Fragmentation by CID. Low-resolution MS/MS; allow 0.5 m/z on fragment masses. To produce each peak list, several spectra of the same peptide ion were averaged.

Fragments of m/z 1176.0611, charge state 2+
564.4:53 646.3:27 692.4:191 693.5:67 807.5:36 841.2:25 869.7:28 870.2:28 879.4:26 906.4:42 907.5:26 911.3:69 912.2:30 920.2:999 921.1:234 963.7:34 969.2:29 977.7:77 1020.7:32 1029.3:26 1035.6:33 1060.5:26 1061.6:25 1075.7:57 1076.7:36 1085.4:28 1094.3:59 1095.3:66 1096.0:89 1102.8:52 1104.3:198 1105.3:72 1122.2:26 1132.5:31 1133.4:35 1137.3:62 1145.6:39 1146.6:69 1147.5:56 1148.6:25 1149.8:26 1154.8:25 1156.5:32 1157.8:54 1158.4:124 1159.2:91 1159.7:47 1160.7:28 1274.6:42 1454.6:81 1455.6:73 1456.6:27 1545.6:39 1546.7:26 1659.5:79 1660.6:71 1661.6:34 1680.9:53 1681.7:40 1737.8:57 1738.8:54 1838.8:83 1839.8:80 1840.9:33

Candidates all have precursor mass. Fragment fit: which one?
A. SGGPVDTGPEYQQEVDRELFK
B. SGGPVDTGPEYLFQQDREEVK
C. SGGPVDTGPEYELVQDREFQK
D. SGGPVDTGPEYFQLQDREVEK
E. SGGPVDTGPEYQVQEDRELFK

A (SGGPVDTGPEYQQEVDRELFK). A count of matched b and y ions gives 20 for A, 14 for B, 14 for C, 14 for D and 18 for E.

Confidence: secure, 99%
Annotation: 692.4 y5, 807.5 y6, 906.4 y7, 1035.6 y8, 646.3 y10 2+, 1454.6 y11, 1680.9 y13, 1737.8 y14, 1838.8 y15, 920.2 y15 2+, 1104.3 y19 2+, 1132.5 y20 2+, 1060.5 b11, 1659.5 b16, 1145.6 y9-H2O, 1146.6 y9-NH3, 1274.6 y10-NH3, 879.4 b10-H2O, 693.5 y5 isotope, 907.5 y7 isotope, 1147.5 y9-NH3 isotope, 1455.6 y11 isotope, 1660.6 b16 isotope, 1738.8 y14 isotope, 1839.8 y15 isotope